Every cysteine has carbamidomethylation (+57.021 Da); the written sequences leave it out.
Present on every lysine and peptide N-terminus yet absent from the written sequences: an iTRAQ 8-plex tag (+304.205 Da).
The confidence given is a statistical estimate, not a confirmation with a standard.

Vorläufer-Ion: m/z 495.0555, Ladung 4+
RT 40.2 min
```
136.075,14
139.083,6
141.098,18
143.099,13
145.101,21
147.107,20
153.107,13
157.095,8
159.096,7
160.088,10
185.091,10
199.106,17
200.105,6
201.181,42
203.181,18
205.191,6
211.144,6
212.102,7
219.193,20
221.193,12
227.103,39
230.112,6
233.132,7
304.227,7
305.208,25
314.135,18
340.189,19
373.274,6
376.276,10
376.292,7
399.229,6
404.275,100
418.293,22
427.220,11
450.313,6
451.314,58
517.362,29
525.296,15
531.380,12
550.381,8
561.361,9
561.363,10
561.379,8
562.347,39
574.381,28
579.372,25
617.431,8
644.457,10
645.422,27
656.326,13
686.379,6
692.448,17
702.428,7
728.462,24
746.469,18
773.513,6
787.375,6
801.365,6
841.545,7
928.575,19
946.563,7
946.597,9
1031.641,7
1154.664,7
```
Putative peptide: VLGATLSPELIQK, 99%
Modifications: only the fixed ones | Elemental formula: C76[13C]14H157N21[15N]2O25 | Monoisotopic mass: 1976.2131 Da | Mass error: -10.2 ppm | Matched intensity: 56% | Bond coverage: 9 of 12 | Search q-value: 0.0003 | From protein: Puromycin-sensitive aminopeptidase (Npepps, Q11011) | Protein's organism: Mus musculus
Ion assignments:
157.095	internal SP-28
185.091	internal SP
199.106	internal PE-28
212.102	internal GAT-18
227.103	internal PE
230.112	internal GAT
305.208	intact tag
314.135	internal SPE
376.292	a1
404.275	b1
451.314	y1
517.362	b2
561.363	y2-18
562.347	y2-17
574.381	b3
579.372	y2
645.422	b4
692.448	y3
702.428	y10(2+)
728.462	b5-18
746.469	b5
841.545	b6-18
928.575	b7-18
946.597	b7
1031.641	y6
1154.664	b9-18

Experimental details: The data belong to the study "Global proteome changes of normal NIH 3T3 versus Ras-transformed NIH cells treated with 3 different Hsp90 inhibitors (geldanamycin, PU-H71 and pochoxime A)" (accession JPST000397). The sample analysed here came from Mus musculus. Digestion of the proteins employed trypsin. Data acquired on TripleTOF 5600.